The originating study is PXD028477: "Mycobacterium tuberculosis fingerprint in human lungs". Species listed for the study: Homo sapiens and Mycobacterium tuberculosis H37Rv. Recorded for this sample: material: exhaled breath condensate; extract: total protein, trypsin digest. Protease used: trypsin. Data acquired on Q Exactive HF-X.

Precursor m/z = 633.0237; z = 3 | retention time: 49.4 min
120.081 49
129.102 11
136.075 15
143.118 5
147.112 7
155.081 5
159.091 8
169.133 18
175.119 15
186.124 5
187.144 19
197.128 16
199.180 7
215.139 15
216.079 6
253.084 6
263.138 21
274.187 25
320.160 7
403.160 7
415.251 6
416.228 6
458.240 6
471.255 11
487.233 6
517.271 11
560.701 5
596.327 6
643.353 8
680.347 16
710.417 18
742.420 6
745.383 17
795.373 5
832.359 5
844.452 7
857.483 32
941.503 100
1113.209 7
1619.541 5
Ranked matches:
- TLGKPVNFVPVIDQDVR (99%)
Mods: none
Precursor error: +1.2 ppm
Bond coverage: 9 of 16
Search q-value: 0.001
Taxon: Mycobacterium tuberculosis
Precursor neutral mass: 1896.049 Da
Stretches of unproven order: T1-L2, G3-N7, I12-D13, Q14-D15
Assignments:
120.081	F immonium
175.119	y1
186.124	internal-GK
187.144	a2
197.128	b2-H2O
215.139	b2
274.187	y2
458.240	internal-PVNF
471.255	y8^2
517.271	y4
710.417	b7
745.383	y6
844.452	y7
857.483	b8
941.503	y8